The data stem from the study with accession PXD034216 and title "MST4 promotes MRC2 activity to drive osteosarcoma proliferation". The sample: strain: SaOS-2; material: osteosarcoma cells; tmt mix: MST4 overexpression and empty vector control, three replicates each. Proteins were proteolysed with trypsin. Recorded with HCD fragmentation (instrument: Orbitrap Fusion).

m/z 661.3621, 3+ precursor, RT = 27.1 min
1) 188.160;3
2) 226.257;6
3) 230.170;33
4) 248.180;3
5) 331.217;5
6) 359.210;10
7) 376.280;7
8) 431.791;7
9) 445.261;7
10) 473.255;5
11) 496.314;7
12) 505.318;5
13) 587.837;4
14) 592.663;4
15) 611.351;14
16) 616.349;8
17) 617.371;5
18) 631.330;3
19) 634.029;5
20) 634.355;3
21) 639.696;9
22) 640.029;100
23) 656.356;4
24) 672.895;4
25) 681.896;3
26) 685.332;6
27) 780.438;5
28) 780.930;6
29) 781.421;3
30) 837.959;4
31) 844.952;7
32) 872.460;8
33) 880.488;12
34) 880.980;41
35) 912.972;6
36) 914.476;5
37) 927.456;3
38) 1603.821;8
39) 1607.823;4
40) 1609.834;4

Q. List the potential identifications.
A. (+229.16)-ENM(+15.99)ELEEK(+229.16)EK(+229.16)
Match probability: 99%

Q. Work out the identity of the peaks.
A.
tag ion: 230.170
a1: 331.217
b1: 359.210
y1: 376.280
y3 2+: 431.791
a2: 445.261
b2: 473.255
y4 2+: 496.314
y2: 505.318
y6 2+: 617.371
precursor-CH4SO 3+: 640.029
y7-H2O 2+: 672.895
y7 2+: 681.896
b4-CH4SO: 685.332
b6-CH4SO: 927.456

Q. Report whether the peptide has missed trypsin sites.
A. Number missed: 1, directly after K8.

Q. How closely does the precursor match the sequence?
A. The deviation from the calculated m/z of 661.3622 is -0.1 ppm.